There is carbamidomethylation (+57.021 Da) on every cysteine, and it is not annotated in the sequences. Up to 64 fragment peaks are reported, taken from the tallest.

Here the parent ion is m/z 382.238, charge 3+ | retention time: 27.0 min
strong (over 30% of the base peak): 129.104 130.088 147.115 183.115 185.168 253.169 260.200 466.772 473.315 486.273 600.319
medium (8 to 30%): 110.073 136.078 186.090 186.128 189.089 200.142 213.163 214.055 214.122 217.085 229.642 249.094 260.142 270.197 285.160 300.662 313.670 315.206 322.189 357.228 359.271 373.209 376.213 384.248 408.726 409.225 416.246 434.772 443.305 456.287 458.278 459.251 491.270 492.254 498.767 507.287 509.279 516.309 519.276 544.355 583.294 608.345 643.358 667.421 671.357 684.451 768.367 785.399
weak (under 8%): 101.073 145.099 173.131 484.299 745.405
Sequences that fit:
1) IVTM[+15.9949]QIKPAK	99%
Molecular formula: C51H93N13O14S; Calculated monoisotopic mass: 1143.6686 Da; Source protein: Polyribonucleotide nucleotidyltransferase (pnp, A0A1D2KHP7); Position in protein: 559-568; Order not shown by the fragments: Q5-I6, P8-A9
Matched peaks: 147.115 y1+; 315.206 y3+; 443.305 y4+; 684.451 y6+; 416.246 y7++; 466.772 y8++; 516.309 y9++; 213.163 b2+; 129.104 y1-H2O+; 130.088 y1-NH3+; 200.142 y2-H2O+; 667.421 y6-NH3+; 384.248 y7-CH4SO++; 434.772 y8-CH4SO++; 185.168 a2+; 101.073 Imm-Q

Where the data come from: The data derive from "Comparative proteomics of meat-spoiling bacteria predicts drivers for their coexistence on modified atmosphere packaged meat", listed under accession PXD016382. Sample conditions: material: bacterial cells; medium: meat simulation medium; time: exponential growth phase. enzyme=trypsin. The instrument was Q Exactive HF-X, and the fragmentation method was HCD.